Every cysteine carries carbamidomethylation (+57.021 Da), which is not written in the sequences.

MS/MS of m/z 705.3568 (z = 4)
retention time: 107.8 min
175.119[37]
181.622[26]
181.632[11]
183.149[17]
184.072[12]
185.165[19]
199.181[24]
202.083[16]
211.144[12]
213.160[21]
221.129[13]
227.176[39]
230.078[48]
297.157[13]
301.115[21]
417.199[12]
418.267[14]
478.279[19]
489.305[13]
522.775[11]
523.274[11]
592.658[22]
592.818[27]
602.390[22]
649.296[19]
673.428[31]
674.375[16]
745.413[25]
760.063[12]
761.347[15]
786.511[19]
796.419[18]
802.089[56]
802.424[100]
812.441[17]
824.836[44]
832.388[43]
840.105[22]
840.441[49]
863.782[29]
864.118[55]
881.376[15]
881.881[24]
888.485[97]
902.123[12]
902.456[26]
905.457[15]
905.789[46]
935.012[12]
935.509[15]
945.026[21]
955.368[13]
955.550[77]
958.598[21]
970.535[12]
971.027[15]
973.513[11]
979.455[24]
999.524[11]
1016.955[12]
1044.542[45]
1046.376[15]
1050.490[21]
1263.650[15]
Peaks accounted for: [(418.27, "y(4)"), (489.31, "y(5) +A"), (602.39, "y(6) +I"), (673.43, "y(7) +A"), (786.51, "y(8) +L"), (958.60, "y(10) +TA"), (935.01, "y(18)(2+)"), (970.54, "y(19)(2+) +A"), (802.09, "y(23)(3+)"), (840.11, "y(24)(3+) +N"), (863.78, "y(25)(3+) +A"), (902.12, "y(26)(3+) +D"), (230.08, "b(2) +ND"), (301.12, "b(3) +A"), (649.30, "b(12)(2+)"), (824.84, "b(15)(2+) +SPE[Cation:Ca]"), (881.38, "b(16)(2+) +I"), (1016.96, "b(19)(2+) +VTA"), (202.08, "a(2)"), (802.42, "y(23)(3+) isotope"), (840.44, "y(24)(3+) isotope"), (864.12, "y(25)(3+) isotope"), (881.88, "b(16)(2+) isotope"), (902.46, "y(26)(3+) isotope"), (935.51, "y(18)(2+) isotope")]
Sequence: NDANPETHAFVTSPEIVTALAIAGTLK and a calcium ion in place of two protons (+37.947 Da), position not fixed by the fragments (highly likely)
From protein: Aconitate hydratase, mitochondrial (Aco2, A0A8C2QP39)
Location: 488-514
Taxon: Cricetulus griseus

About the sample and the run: Material from Cricetulus griseus was analysed. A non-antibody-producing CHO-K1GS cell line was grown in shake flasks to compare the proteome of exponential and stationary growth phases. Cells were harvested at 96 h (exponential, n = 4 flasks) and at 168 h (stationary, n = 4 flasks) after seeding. The sample was digested using trypsin. The peptide ions were fragmented by HCD; the mass spectrometer was Orbitrap Eclipse.